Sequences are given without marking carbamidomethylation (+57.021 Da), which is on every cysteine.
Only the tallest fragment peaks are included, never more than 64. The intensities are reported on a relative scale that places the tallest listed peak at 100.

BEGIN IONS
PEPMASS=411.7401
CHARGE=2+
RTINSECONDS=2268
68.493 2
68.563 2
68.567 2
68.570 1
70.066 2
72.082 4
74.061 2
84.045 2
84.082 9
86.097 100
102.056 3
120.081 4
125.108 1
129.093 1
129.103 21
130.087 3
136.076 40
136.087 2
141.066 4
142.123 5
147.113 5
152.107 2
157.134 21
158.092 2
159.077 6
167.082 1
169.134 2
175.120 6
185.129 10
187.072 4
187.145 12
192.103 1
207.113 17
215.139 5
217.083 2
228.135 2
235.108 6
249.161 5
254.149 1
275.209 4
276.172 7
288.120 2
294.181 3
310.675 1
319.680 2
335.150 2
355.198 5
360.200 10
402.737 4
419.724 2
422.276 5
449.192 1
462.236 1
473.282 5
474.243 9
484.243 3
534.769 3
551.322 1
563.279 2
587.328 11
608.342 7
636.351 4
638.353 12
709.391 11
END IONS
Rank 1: LTGEKFK
How sure: 60%
Other contenders: LASEFKK 25%
Measured neutral mass: 821.466 Da
Assigned peaks (best match): imm. T 74.06, imm. E-18 84.05, imm. K-17 84.08, imm. L/I 86.10, imm. E 102.06, imm. F 120.08, y1-18 129.10, y1-17 130.09, y1 147.11, a2 187.15, b2 215.14, b3-18 254.15, y2-18 276.17, internal-TGE 288.12, y2 294.18, y6^2 355.20, p-18^2 402.74, y3 422.28, internal-GEKF 462.24, y4 551.32, y5 608.34, y6 709.39

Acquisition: The sample material stems from Staphylococcus aureus. The digesting enzyme was trypsin.